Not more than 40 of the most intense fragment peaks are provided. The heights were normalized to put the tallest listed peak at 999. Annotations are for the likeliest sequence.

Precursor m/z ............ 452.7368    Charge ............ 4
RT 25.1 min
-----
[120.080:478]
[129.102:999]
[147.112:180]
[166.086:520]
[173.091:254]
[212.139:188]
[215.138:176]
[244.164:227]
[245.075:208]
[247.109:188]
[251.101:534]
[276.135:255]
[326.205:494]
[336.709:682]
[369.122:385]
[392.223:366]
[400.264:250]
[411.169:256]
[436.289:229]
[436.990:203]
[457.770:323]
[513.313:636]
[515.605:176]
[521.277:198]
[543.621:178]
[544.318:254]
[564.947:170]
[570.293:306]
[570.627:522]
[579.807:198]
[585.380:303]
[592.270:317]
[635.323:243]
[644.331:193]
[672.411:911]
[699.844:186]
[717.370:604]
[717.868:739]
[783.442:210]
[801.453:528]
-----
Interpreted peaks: {"120.080": "Imm-F", "129.102": "y1-H2O", "147.112": "y1", "244.164": "y2", "245.075": "int. DE", "247.109": "b2", "276.135": "int. M(+15.99)K", "336.709": "y6 2+", "392.223": "y7-H2O 2+", "400.264": "y3", "457.770": "y8 2+", "521.277": "y13 3+", "570.293": "y14 3+", "570.627": "y14 3+ iso1", "579.807": "y10 2+", "585.380": "y5", "635.323": "y11-NH3 2+", "672.411": "y6", "717.370": "y12 2+", "717.868": "y12 2+ iso1", "783.442": "y7-H2O", "801.453": "y7"}
Possible peptides:
- VM(+15.99)KFQDELESGKRPK (prob. 0.99)
Calculated monoisotopic mass: 1806.9298 Da
Matched intensity: 63%
Species: Homo sapiens
Order taken from the database: F4-Q5, D6-E7, G11-K12

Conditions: Sample origin: Homo sapiens. Proteins were proteolysed with trypsin. Fragmentation mode: HCD.